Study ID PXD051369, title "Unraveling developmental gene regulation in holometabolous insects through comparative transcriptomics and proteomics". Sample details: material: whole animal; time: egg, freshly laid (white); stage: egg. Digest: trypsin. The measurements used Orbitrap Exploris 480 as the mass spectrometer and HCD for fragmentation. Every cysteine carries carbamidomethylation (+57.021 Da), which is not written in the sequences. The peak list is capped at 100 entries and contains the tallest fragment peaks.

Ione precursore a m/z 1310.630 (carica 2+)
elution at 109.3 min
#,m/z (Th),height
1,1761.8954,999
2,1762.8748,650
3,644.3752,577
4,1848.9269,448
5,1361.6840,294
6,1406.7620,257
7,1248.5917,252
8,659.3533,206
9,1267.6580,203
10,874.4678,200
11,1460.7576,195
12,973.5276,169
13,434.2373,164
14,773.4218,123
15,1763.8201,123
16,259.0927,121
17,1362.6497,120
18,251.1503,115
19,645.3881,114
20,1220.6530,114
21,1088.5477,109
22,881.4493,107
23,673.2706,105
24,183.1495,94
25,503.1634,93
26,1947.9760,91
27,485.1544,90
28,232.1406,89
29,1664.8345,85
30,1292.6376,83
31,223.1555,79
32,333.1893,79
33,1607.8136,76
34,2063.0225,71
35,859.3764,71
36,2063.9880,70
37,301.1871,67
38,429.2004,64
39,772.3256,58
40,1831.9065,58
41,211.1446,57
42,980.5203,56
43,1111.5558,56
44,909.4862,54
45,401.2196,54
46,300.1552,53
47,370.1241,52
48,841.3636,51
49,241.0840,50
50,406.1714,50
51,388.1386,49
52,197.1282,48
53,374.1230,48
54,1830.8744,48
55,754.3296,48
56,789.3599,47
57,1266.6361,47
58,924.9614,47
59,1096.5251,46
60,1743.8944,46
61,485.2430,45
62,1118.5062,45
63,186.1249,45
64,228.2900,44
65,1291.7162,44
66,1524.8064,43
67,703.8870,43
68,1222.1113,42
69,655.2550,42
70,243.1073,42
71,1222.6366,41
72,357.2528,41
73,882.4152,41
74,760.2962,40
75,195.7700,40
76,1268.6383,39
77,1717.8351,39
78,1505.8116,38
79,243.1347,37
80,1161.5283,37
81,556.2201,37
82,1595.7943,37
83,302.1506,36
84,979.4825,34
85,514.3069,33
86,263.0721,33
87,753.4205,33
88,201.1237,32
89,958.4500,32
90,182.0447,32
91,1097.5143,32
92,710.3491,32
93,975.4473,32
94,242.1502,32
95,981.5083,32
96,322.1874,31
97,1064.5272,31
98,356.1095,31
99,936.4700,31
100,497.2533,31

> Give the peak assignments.
232.1406 y2
333.1893 y3
434.2373 y4
644.3752 y6
773.4218 y7
874.4678 y8
973.5276 y9
1088.5477 y10
1248.5917 y11
1361.6840 y12
1460.7576 y13
1607.8136 y14
1664.8345 y15
1761.8954 y16
881.4493 y16 2+
1848.9269 y17
924.9614 y17 2+
1947.9760 y18
2063.0225 y19
1096.5251 y20 2+
300.1552 b3
429.2004 b4
673.2706 b6
772.3256 b7
859.3764 b8
1743.8944 y16-H2O
1831.9065 y17-NH3
655.2550 b6-H2O
754.3296 b7-H2O
841.3636 b8-H2O
183.1495 PI-CO internal
201.1237 VT internal
211.1446 PI internal
241.0840 EE-H2O internal
243.1347 IE internal
259.0927 EE internal
302.1506 PGF internal
356.1095 EED-H2O internal
370.1241 EEE-H2O internal
374.1230 EED internal
388.1386 EEE internal
401.2196 PGFV internal
503.1634 EEED internal
514.3069 PGFVL internal

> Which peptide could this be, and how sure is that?
1. GIEEEDVSPGFVLCDVTEPITTGR (99%)

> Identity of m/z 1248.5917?
Ion: y11. m/z: 1248.5917. Corresponds to the last 11 residues (CDVTEPITTGR), charge 1+.